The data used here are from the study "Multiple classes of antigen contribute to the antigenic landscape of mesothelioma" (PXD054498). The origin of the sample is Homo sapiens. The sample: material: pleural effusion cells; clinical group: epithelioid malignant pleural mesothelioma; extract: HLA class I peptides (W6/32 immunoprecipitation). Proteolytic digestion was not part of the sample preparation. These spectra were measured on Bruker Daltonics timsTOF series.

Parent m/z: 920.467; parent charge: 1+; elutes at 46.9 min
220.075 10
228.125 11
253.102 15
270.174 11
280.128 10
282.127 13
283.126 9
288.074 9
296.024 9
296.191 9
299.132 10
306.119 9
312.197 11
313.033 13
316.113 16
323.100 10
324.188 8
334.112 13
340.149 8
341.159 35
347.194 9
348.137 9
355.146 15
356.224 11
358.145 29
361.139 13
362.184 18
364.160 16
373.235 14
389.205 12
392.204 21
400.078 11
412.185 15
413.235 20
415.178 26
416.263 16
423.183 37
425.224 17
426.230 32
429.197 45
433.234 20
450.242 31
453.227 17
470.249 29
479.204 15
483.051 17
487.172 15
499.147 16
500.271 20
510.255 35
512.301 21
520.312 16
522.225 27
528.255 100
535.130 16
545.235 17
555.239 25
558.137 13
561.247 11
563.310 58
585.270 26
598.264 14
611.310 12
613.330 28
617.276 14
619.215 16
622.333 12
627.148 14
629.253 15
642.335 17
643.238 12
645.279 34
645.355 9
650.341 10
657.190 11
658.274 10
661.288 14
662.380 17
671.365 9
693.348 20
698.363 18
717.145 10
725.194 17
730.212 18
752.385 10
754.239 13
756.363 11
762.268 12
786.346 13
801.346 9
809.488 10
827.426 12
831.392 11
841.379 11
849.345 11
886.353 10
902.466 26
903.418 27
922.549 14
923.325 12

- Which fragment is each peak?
  - 280.128: y3
- 450.242: y5
- 563.310: y6
- 662.380: y7
- 358.145: b3
- 528.255: b5
- 698.363: b7
- 453.227: b4-H2O
- 510.255: b5-H2O
- 500.271: a5
- 902.466: precursor-H2O
- 903.418: precursor-NH3

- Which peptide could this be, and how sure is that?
  EEVIGIGGF
Probability: 99%

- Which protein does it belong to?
  Mitogen-activated protein kinase kinase kinase 11 (MAP3K11, Q16584), residues 120 to 128.